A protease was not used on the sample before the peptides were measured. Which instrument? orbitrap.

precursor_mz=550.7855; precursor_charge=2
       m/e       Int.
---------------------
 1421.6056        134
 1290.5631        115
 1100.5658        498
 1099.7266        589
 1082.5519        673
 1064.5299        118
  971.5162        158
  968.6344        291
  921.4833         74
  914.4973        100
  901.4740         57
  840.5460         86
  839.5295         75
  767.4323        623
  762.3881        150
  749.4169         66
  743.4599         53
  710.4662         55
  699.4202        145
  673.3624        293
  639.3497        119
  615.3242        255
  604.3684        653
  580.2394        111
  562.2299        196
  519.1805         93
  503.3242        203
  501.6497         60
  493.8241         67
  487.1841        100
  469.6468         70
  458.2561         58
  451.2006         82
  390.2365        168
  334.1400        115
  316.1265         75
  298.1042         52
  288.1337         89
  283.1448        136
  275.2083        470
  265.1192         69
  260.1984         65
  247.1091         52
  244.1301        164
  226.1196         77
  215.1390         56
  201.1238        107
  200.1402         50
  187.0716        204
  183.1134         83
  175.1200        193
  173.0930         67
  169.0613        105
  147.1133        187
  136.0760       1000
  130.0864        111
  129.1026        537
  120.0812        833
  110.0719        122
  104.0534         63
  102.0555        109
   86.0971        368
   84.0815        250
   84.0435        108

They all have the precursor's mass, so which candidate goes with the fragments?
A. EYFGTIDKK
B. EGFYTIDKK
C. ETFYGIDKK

Option B. Looking at matched b and y ions, we get 6 for A, 10 for B and 5 for C.

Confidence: firm
Annotated peaks:
* 147.1133 = y(1)
* 275.2083 = y(2)
* 390.2365 = y(3)
* 503.3242 = y(4)
* 604.3684 = y(5)
* 767.4323 = y(6)
* 914.4973 = y(7)
* 971.5162 = y(8)
* 187.0716 = b(2)
* 334.1400 = b(3)
* 129.1026 = y(1)-H2O
* 130.0864 = y(1)-NH3
* 749.4169 = y(6)-H2O
* 169.0613 = b(2)-H2O
* 316.1265 = b(3)-H2O
* 580.2394 = b(5)-H2O
* 102.0555 = a(1)
* 1100.5658 = precursor
* 215.1390 = int(TI)
* 244.1301 = int(DK)
* 247.1091 = int(YT-H2O)
* 265.1192 = int(YT)
* 84.0435 = imm E-H2O
* 84.0815 = imm K-NH3
* 86.0971 = imm L/I
* 120.0812 = imm F
* 136.0760 = imm Y